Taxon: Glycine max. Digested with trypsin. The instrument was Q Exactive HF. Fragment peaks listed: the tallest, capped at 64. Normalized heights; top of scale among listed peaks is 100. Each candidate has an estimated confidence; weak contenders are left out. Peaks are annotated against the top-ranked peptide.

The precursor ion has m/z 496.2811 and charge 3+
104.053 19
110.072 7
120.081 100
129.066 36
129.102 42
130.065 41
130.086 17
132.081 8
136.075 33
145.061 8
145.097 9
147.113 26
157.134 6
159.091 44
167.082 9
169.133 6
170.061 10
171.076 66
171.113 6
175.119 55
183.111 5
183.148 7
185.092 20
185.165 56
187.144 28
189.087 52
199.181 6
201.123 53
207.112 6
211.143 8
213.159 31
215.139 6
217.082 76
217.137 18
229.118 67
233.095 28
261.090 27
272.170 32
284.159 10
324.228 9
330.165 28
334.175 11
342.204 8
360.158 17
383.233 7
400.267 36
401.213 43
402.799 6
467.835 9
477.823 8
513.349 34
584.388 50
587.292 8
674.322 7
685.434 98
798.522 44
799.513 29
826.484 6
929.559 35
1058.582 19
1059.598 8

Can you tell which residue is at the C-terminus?
Arginine [R].

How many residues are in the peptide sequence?
13 residues in total.

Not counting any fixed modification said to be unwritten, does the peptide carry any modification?
No modification to report.

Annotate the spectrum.
y1 +R at 175.119, y2 +P at 272.170, y3 +K at 400.267, y4 +L at 513.349, y5 +A at 584.388, y6 +T at 685.434, y7 +L at 798.522, y8 +M at 929.559, b2 +TD at 217.082, b3 +L at 330.165, a2 at 189.087, internal LVE at 342.204, internal VEM at 360.158, imm(M) at 104.053

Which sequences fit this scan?
TDLVEMLTALKPR (confidence 0.99)

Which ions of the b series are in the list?
b2 and b3.

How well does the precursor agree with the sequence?
-0.7 ppm, based on a calculated m/z of 496.2814.